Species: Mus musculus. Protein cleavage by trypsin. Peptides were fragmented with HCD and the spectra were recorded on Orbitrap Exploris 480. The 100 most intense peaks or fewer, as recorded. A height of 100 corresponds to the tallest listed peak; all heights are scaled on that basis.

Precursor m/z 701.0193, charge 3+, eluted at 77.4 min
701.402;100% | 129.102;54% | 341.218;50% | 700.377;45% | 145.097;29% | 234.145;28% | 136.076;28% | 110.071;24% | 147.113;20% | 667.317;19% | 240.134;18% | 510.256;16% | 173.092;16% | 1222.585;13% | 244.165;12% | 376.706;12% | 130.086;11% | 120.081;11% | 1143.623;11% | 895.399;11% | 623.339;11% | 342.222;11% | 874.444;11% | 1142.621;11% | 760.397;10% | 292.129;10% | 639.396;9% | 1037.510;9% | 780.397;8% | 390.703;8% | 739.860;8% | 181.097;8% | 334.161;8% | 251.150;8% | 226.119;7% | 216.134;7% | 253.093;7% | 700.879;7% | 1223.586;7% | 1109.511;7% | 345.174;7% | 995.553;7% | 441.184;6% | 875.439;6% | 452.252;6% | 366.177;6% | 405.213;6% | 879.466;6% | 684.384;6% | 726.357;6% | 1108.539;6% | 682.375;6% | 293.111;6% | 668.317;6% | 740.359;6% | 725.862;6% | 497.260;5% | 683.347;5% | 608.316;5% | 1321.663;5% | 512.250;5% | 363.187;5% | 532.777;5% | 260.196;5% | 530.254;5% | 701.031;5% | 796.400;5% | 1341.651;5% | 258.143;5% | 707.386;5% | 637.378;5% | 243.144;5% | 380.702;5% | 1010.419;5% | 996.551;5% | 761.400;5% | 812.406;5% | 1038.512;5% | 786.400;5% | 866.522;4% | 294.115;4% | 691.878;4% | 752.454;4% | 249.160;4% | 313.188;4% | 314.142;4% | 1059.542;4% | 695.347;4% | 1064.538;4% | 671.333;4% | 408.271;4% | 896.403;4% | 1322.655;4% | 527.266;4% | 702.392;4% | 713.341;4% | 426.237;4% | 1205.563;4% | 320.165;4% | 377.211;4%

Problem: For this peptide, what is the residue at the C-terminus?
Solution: Lysine, i.e. K.

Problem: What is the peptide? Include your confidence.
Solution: TANKDHLVNAYNHLFESK
Confidence: 0.99
Alternatives: -

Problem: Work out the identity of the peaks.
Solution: 110.071 -> immonium H | 120.081 -> immonium F | 129.102 -> y1-H2O | 130.086 -> y1-NH3 | 136.076 -> immonium Y | 145.097 -> a2 | 147.113 -> y1 | 173.092 -> b2 | 216.134 -> y2-H2O | 234.145 -> y2 | 243.144 -> internal NK | 251.150 -> internal HL | 253.093 -> internal DH | 334.161 -> b6²⁺ | 345.174 -> y3-H2O | 363.187 -> y3 | 366.177 -> internal DHL | 380.702 -> y6²⁺ | 390.703 -> b7²⁺ | 497.260 -> b9²⁺ | 510.256 -> y4 | 512.250 -> b5-H2O | 530.254 -> b5 | 532.777 -> b10²⁺ | 623.339 -> y5 | 667.317 -> b6 | 668.317 -> b6+i | 671.333 -> b12²⁺ | 695.347 -> precursor-NH3³⁺ | 739.860 -> b13²⁺ | 740.359 -> b13²⁺+i | 760.397 -> y6 | 761.400 -> y6+i | 780.397 -> b7 | 786.400 -> y13²⁺ | 796.400 -> b14²⁺ | 874.444 -> y7 | 879.466 -> b8 | 1037.510 -> y8 | 1038.512 -> y8+i | 1064.538 -> b10 | 1108.539 -> y9 | 1205.563 -> y10-NH3 | 1222.585 -> y10 | 1223.586 -> y10+i | 1321.663 -> y11 | 1322.655 -> y11+i | 1341.651 -> b12
Likely interfering peptide: EKFENLGIQPPK, charge 2, m/z 700.38; its peaks: 244.165 -> y2 | 258.143 -> b2 | 341.218 -> y3 | 405.213 -> b3 | 995.553 -> y9 | 1059.542 -> b9 | 1142.621 -> y10